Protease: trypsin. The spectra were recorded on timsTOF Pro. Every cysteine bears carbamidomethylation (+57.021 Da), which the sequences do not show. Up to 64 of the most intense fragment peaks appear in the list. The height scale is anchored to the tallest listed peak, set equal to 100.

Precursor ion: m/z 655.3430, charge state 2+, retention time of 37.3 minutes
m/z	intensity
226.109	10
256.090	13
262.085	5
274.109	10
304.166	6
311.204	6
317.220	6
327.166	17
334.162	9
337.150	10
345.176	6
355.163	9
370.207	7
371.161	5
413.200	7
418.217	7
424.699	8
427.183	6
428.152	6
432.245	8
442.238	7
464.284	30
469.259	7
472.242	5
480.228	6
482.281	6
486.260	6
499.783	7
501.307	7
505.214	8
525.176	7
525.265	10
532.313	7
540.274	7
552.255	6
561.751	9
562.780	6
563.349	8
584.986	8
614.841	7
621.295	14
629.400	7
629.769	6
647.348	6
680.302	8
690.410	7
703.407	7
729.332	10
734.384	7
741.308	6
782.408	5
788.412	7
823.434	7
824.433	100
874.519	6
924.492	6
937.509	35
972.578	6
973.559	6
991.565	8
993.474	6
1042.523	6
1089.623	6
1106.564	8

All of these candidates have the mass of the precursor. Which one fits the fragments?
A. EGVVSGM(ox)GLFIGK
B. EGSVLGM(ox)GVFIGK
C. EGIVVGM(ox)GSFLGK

B

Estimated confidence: very strong
Assignments:
824.433 → y8+
937.509 → y9+
464.284 → y4+
256.090 → b3-H2O+
525.265 → b6-H2O+
729.332 → b8-H2O+
355.163 → b4-H2O+
563.349 → y5+
1106.564 → b11+
469.259 → y9++
304.166 → int(GVF)
993.474 → b10+
486.260 → b5+
317.220 → y3+
782.408 → b9-CH4SO+
262.085 → int(GM(ox)G)